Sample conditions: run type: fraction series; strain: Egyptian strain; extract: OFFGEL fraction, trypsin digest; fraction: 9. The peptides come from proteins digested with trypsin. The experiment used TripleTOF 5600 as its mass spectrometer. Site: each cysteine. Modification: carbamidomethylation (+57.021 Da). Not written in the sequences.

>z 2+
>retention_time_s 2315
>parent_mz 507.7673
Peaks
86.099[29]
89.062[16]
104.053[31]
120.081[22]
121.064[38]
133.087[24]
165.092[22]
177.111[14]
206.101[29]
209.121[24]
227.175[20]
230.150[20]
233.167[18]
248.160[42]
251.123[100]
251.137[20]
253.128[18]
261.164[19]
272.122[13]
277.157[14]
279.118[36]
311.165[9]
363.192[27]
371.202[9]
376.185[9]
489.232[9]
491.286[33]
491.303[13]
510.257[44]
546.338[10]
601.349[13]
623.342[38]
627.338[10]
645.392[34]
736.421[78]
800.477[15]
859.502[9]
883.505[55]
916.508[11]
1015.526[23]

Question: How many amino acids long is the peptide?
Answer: Length: 8 residues.

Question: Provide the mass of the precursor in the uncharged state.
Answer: Multiplying (m/z − 1.00728) by 2 gives a neutral mass of 1013.520 Da.

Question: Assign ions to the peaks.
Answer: 248.160 -> y2 +TK, 363.192 -> y3 +D, 510.257 -> y4 +F, 623.342 -> y5 +L, 736.421 -> y6 +L, 883.505 -> y7 +F, 279.118 -> b2 +MF, 230.150 -> y2-H2O, 251.123 -> a2, 227.175 -> int. LL, 376.185 -> int. LFD, 86.099 -> Imm-L/I, 104.053 -> Imm-M, 120.081 -> Imm-F

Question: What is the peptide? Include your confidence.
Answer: MFLLFDTK
Estimated probability: 99%
Not ruled out: none

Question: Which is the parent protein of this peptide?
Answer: Myosin, light chain 1, alkali (MYL1_1, A0A922ITQ7), residues 15 to 22.

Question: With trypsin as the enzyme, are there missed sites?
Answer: Zero.

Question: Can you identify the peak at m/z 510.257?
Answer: The ion y4 accounts for m/z 510.257: the last 4 residues (FDTK), charge 1+.

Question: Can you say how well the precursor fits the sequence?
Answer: Calculated m/z: 507.7701; error: -5.5 ppm.